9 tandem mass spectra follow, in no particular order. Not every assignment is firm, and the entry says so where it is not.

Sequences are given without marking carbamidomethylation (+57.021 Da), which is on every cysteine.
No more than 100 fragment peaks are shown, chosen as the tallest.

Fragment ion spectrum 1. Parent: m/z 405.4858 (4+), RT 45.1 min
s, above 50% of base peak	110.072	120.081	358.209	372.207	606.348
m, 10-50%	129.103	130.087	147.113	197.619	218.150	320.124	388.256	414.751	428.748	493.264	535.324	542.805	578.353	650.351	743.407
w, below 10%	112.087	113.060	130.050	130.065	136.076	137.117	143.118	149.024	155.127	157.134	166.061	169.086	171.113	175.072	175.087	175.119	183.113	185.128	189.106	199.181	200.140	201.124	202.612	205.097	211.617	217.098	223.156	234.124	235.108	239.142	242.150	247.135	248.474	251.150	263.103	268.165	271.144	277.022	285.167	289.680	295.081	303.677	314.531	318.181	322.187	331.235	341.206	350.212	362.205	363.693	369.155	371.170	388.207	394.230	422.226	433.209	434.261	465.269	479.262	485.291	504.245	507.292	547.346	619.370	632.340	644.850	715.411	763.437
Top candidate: RQHAIHIIDFGLAK
Confidence: 0.99
Modified residues: none
Annotation: imm(H) (110.072), b6^2+ (372.207), b5 (606.348), imm(F) (120.081), y1-H2O (129.103), b9^2+ (542.805), y2 (218.150), y1 (147.113), y6 (650.351), y4 (388.256), b7^2+ (428.748), y1-NH3 (130.087), a5 (578.353), internal-DFG (320.124), y5 (535.324), b6 (743.407), b4 (493.264), b9^3+ (362.205), internal-IH-CO (223.156), b3 (422.226), b11^2+ (644.850), y7 (763.437), internal-GL-CO (143.118), internal-DF-CO (235.108), internal-IH (251.150), b4^2+ (247.135), internal-IDFG (433.209), internal-DF (263.103), b2 (285.167), internal-GL (171.113), y3 (331.235), b6^3+ (248.474), y2-H2O (200.140), b3^2+ (211.617), internal-FGL (318.181), internal-HAI (322.187), y2-NH3 (201.124), b5^2+ (303.677), a6 (715.411), a4 (465.269), b8^2+ (485.291), internal-FG (205.097), internal-HIID (479.262), b6-NH3^2+ (363.693), internal-GLA (242.150), internal-AI (185.128), imm(R-NH3) (112.087), internal-AI-CO (157.134), y9^2+ (507.292), b3-H2O^2+ (202.612), y6-H2O (632.340), a3 (394.230), y5^2+ (268.165)

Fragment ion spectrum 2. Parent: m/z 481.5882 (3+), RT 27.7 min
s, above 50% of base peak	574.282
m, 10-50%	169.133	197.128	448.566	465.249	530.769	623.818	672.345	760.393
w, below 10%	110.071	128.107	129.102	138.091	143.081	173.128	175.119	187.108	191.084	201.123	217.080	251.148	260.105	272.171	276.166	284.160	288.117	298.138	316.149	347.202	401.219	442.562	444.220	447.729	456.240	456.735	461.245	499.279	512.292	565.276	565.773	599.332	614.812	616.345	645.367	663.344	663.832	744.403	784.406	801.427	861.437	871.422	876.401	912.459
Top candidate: VPVSMQGGASTRPR
Confidence: 0.99
Modified residues: none
Annotation: y11^2+ (574.282), a2 (169.133), y12^2+ (623.818), b2 (197.128), y13^2+ (672.345), y10^2+ (530.769), y13^3+ (448.566), y9^2+ (465.249), y8^2+ (401.219), y2 (272.171), y8-NH3 (784.406), internal-PVS (284.160), y9-NH3^2+ (456.735), y1 (175.119), y8 (801.427), y11-NH3^2+ (565.773), y12-H2O^2+ (614.812), y11-H2O^2+ (565.276), y13-NH3^2+ (663.832), y5 (616.345), y9-NH3 (912.459), internal-MQ (260.105), internal-VS (187.108), y4-NH3 (512.292), y9-H2O^2+ (456.240), y13-H2O^2+ (663.344), y7 (744.403)

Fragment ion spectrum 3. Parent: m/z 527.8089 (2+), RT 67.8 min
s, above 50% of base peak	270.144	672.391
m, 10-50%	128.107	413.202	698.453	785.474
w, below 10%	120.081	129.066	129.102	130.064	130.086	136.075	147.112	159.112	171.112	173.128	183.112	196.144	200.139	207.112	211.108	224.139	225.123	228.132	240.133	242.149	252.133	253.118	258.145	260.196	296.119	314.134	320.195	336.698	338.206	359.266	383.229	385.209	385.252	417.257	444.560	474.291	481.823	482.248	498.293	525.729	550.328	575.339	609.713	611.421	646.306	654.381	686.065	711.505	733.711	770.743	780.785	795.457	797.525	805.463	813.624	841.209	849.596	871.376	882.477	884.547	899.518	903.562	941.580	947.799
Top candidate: [+42.0106]-LNIPTDVLK
Confidence: 0.99
Modified residues: acetylation on the N-terminus
Annotation: y6 (672.391), b2 (270.144), a1 (128.107), y7 (785.474), internal-PTDV (413.202), y8 (899.518), b2-H2O (252.133), internal-PTD (314.134), y5 (575.339), a2 (242.149), y6^2+ (336.698), y1 (147.112), y3 (359.266), internal-NI-CO (200.139), y4 (474.291), y2 (260.196), y6-H2O (654.381), b3 (383.229), b2-NH3 (253.118), y1-NH3 (130.086), y1-H2O (129.102), internal-NI (228.132)

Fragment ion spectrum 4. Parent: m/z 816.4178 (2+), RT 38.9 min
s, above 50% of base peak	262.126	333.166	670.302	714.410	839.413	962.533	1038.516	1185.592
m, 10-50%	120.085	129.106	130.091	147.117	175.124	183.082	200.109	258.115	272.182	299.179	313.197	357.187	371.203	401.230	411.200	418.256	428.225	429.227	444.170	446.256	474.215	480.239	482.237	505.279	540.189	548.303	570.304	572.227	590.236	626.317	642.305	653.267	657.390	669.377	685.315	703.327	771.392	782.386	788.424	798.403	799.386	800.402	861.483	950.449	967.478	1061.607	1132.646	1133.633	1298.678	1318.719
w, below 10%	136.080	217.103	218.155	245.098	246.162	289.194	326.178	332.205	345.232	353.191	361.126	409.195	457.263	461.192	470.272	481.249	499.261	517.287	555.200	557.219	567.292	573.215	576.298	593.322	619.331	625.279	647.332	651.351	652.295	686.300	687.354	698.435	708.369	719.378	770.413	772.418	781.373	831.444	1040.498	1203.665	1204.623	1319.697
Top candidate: AQLDAAVTFGPSQ[+0.9840]VAR
Confidence: 0.20
Other contenders: AQLDAAVTFGPSQVAR picked at isotope +1 - 0.20; AQ[+0.9840]LDAAVTFGPSQVAR - 0.20
Annotation (top candidate): y12 (1204.623), b8 (770.413), y14-NH3^2+ (708.369), b7-H2O (651.351), y11^2+ (567.292), b5-H2O (481.249)

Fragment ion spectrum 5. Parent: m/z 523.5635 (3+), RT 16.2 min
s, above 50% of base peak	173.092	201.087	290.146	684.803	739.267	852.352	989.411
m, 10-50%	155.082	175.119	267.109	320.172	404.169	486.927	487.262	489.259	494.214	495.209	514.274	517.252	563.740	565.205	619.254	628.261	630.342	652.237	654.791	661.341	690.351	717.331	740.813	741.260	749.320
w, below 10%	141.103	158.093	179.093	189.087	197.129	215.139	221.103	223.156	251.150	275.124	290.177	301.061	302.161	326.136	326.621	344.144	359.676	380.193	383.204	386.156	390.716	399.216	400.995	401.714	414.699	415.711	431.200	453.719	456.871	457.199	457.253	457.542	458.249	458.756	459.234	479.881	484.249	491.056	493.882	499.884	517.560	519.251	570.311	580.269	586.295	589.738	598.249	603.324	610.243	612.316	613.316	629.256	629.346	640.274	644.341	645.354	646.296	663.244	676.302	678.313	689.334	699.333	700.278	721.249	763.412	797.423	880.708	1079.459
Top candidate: [+42.0106]-AEISHHISSCDDR
Confidence: 0.99
Modified residues: acetylation on the N-terminus
Annotation: y6 (739.267), y7 (852.352), y2 (290.146), y8 (989.411), y1 (175.119), y5 (652.237), y9^2+ (563.740), y8^2+ (495.209), y11-H2O^2+ (654.791), b6 (717.331), y4 (565.205), b8^2+ (459.234), a6 (689.334), y10-H2O^2+ (598.249), y6-H2O (721.249), b5 (580.269), b7^2+ (415.711), b11^2+ (640.274), y1-NH3 (158.093), y5^2+ (326.621), parent-H2O^3+ (517.560)

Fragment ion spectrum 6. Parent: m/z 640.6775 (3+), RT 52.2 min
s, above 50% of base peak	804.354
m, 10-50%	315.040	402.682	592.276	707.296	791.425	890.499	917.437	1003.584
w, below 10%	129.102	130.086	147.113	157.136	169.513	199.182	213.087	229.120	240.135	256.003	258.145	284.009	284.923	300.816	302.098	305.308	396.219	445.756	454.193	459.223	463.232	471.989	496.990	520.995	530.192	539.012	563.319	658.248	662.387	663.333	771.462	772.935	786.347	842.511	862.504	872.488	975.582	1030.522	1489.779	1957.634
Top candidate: KVSFTVEVLLPDEGMQK
Confidence: 0.99
Modified residues: none
Annotation: y7 (804.354), b8 (890.499), y7^2+ (402.682), b9 (1003.584), b7 (791.425), y8 (917.437), y5 (592.276), y6 (707.296), internal-PDEGMQ (658.248), b6 (662.387), y4 (463.232), b7^2+ (396.219), y1-H2O (129.102), internal-PD (213.087), y9 (1030.522), y2-NH3 (258.145), a9 (975.582), a8 (862.504), internal-PDEGM (530.192), y7-H2O (786.347), b8^2+ (445.756), b8-H2O (872.488), b5 (563.319), y8^2+ (459.223), internal-VE (229.120), internal-DEG (302.098), y1 (147.113), y1-NH3 (130.086)

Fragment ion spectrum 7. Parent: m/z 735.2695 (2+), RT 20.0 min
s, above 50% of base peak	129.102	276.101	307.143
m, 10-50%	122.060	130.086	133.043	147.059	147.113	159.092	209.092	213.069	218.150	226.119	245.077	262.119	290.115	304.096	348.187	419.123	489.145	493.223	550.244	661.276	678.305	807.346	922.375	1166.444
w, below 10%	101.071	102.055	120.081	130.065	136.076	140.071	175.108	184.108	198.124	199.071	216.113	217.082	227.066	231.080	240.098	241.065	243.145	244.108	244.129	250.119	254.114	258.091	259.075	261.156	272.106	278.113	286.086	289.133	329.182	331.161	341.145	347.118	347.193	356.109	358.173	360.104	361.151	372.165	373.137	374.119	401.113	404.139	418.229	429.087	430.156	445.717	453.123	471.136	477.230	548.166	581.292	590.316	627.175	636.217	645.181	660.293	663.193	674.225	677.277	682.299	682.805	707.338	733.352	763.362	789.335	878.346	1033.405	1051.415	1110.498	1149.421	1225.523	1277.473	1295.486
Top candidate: [+43.0058]-MEDEDEQGWCK
Confidence: 0.99
Modified residues: carbamylation on the N-terminus
Annotation: a2 (276.101), y2 (307.143), y1-H2O (129.102), y4 (550.244), b2 (304.096), y9 (1166.444), y1 (147.113), b3 (419.123), a1 (147.059), y1-NH3 (130.086), y7 (922.375), y3 (493.223), y2-NH3 (290.115), y5-NH3 (661.276), imm(W) (159.092), y5 (678.305), internal-ED (245.077), imm(C(cam)) (133.043), y6 (807.346), internal-EDED (489.145), y8 (1051.415), y2-H2O (289.133), y10 (1295.486), imm(E) (102.055), y6-H2O (789.335), b2-H2O (286.086), internal-DED (360.104), b5 (663.193), internal-DEQG (430.156), internal-EDE-H2O (356.109), b4 (548.166), internal-DEQ (373.137), y10-H2O (1277.473), y8-H2O (1033.405), internal-EDE (374.119), internal-GWC (404.139), internal-ED-H2O (227.066), y9-NH3 (1149.421), internal-ED-CO (217.082), internal-GW (244.108), b5-H2O (645.181), b3-H2O (401.113), internal-WC (347.118), internal-QGW (372.165), internal-GW-CO (216.113), imm(Q) (101.071)

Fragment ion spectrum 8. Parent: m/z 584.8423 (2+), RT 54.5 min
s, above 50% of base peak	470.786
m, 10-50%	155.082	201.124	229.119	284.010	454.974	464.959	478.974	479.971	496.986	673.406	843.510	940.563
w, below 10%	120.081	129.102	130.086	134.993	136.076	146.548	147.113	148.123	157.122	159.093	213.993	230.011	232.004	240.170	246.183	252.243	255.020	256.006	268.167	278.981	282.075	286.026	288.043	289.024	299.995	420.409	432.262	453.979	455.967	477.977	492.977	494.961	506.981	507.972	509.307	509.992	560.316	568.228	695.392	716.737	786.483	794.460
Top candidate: VQ[+0.9840]PGLLQWVK
Confidence: 0.99
Modified residues: deamidation on Q2
Annotation: y8^2+ (470.786), y8 (940.563), a2 (201.124), y7 (843.510), b2 (229.119), y5 (673.406), internal-PG (155.082), internal-PGL (268.167), y1 (147.113), y4 (560.316), internal-PGLLQ (509.307), internal-PGLLQW (695.392), y6 (786.483), y1-H2O (129.102), y3 (432.262), y2 (246.183), imm(W) (159.093), y1-NH3 (130.086)

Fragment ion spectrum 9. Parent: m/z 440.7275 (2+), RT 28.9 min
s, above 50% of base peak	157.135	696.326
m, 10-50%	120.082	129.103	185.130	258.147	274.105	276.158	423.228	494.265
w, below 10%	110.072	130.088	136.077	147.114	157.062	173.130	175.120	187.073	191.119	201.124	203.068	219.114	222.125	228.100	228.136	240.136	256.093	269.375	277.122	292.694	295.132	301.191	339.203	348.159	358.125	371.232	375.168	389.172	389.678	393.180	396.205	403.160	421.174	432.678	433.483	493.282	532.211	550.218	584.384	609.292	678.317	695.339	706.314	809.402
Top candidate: ALSDAFQ[+0.9840]K
Confidence: 0.99
Modified residues: deamidation on Q7
Annotation: a2 (157.135), y6 (696.326), y4 (494.265), b2 (185.130), y1-H2O (129.103), internal-SDA (274.105), y2-H2O (258.147), y2 (276.158), y3 (423.228), imm(F) (120.082), y5 (609.292), y1 (147.114), y1-NH3 (130.088), internal-SD (203.068), internal-SDAF (421.174), internal-FQ[+0.9840] (277.122), internal-AF-CO (191.119), internal-AF (219.114), internal-SDA-H2O (256.093), y6-H2O (678.317), internal-AFQ[+0.9840] (348.159), internal-DA (187.073), internal-LS-CO (173.130), y7-H2O^2+ (396.205), internal-LS (201.124)

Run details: Sample from Homo sapiens. Digestion of the proteins employed trypsin. Ions fragmented via HCD.